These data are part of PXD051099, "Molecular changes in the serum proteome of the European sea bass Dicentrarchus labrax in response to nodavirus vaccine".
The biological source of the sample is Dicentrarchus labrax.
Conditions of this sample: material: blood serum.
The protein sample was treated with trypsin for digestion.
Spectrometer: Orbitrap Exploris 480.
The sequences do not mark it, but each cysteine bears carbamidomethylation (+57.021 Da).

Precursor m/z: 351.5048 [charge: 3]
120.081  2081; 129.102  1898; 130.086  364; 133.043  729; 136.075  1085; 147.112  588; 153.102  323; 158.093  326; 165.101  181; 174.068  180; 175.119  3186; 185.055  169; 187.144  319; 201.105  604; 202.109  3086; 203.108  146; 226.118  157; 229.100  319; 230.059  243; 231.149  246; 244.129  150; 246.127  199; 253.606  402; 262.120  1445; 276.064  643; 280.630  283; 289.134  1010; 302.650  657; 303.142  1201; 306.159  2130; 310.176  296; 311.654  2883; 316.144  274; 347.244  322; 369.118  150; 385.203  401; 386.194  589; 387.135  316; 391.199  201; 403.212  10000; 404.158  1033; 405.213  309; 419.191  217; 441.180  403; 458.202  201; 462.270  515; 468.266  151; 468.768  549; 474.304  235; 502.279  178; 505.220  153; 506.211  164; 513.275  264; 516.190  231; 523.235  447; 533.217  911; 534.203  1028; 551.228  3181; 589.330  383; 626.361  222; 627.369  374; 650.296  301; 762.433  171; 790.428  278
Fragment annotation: 175.119 y1; 306.159 y2; 403.212 y3; 202.109 y3²⁺; 502.279 y4; 276.064 b2; 404.158 b3; 551.228 b4; 650.296 b5; 158.093 y1-NH3; 289.134 y2-NH3; 385.203 y3-H2O; 387.135 b3-NH3; 533.217 b4-H2O; 534.203 b4-NH3; 133.043 a1; 523.235 a4; 201.105 internal PM-CO; 229.100 internal PM; 244.129 internal DK; 391.199 internal DKF; 120.081 imm. F
Top candidate: CDKFVPMR [0.99]
Molecular formula: C45H73N13O12S2
Precursor mass error: -1.6 ppm
Share of listed intensity explained: 62%
Cleavages seen: 6 of 7
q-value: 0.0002
Precursor neutral mass: 1051.493 Da
Order taken from the database: C1-D2